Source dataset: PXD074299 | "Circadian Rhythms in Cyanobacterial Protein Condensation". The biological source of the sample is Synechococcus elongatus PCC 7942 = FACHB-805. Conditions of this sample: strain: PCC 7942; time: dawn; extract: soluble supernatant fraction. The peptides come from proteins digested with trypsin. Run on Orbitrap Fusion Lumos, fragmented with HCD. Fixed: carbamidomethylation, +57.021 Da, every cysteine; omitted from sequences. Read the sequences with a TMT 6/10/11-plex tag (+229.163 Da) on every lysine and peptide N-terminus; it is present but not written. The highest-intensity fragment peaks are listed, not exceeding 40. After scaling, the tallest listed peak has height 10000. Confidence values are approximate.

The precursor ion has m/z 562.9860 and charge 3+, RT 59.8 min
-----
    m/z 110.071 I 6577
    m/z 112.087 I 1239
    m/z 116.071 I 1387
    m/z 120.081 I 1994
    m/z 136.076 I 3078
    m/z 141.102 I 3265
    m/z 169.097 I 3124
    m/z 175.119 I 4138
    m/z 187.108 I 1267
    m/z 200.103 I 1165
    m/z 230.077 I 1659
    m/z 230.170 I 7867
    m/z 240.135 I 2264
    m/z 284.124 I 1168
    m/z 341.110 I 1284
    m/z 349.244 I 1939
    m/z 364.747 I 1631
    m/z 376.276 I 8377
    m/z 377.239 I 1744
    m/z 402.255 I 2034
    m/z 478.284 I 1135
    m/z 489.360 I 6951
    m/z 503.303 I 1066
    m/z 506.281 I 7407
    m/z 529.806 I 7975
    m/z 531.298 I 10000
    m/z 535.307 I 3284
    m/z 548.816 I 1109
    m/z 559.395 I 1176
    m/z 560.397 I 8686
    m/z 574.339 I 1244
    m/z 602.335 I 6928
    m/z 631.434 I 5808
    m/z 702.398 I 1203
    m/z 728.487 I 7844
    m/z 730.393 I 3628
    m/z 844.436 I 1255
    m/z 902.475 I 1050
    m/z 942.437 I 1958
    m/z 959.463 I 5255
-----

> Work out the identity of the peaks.
141.102 (int(PA-CO)); 169.097 (int(PA)); 200.103 (int(AQ)); 230.077 (int(ND)); 230.170 (cleaved tag); 240.135 (int(PAA)); 284.124 (int(DPA)); 364.747 (y5²⁺); 376.276 (y1); 402.255 (b2); 489.360 (y2); 503.303 (a3); 531.298 (b3); 560.397 (y3); 574.339 (a4); 602.335 (b4); 631.434 (y4); 702.398 (a5); 728.487 (y5); 730.393 (b5); 844.436 (b6); 942.437 (b7-NH3); 959.463 (b7)

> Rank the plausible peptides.
TAEAQNDPAALK
Confidence: 99%

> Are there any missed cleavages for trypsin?
No.

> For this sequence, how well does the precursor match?
The error is +0.5 ppm relative to the theoretical m/z of 562.9857.